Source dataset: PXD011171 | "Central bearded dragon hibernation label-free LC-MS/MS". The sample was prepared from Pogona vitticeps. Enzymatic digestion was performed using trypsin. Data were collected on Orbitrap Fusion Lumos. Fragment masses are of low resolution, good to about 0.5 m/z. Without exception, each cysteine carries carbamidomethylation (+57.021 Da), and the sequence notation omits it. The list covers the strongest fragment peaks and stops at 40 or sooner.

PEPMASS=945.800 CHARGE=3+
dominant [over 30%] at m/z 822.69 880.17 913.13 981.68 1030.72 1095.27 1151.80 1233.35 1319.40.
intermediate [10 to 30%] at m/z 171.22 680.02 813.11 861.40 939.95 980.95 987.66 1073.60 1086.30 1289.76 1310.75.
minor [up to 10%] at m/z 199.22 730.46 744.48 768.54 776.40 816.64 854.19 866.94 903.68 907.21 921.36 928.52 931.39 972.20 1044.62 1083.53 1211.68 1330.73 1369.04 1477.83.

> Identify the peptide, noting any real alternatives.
{"VVGDYIEVHAKHEERPDEHGYISR": "almost certain, 99%"}

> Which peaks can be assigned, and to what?
y7 = 861.40; y9 = 1073.60; y11^2 = 680.02; y12^2 = 744.48; y13^2 = 813.11; y16^2 = 980.95; y17^2 = 1030.72; y18^2 = 1095.27; y19^2 = 1151.80; y20^2 = 1233.35; y20^3 = 822.69; y22^2 = 1319.40; y22^3 = 880.17; y23^2 = 1369.04; b2 = 199.22; b7 = 776.40; b10 = 1083.53; b11 = 1211.68; b13 = 1477.83; y16-H2O^2 = 972.20; y18-H2O^2 = 1086.30; b12-H2O = 1330.73; b16-H2O^2 = 921.36; a2 = 171.22; prec-H2O^3 = 939.95